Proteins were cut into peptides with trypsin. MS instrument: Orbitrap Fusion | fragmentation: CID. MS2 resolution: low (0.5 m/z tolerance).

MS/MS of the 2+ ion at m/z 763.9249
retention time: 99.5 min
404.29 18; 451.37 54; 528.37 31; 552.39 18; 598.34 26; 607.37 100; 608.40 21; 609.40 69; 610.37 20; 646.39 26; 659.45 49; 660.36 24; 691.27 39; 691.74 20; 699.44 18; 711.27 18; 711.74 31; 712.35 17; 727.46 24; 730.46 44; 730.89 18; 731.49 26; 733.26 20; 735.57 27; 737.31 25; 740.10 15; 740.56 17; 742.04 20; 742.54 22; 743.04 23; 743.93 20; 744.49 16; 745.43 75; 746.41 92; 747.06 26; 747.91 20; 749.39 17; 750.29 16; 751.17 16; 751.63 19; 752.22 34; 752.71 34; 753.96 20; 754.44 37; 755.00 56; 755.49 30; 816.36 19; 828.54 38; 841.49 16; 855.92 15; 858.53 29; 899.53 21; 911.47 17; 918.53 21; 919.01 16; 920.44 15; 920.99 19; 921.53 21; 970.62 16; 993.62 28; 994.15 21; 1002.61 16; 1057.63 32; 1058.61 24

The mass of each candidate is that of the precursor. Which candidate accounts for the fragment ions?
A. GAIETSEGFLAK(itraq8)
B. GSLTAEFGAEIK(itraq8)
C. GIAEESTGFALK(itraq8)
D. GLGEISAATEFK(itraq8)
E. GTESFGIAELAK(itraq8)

GLGEISAATEFK(itraq8), option D. Matched b and y fragment ions: 5 for A, 3 for B, 3 for C, 9 for D and 2 for E.

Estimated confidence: very strong
Peak annotations: y1+ (451.37) | y2+ (598.34) | b8+ (699.44) | y3+ (727.46) | y11++ (735.57) | precursor-H2O++ (755.00) | y4+ (828.54) | y5+ (899.53) | b10-H2O+ (911.47) | y6+ (970.62) | y7+ (1057.63)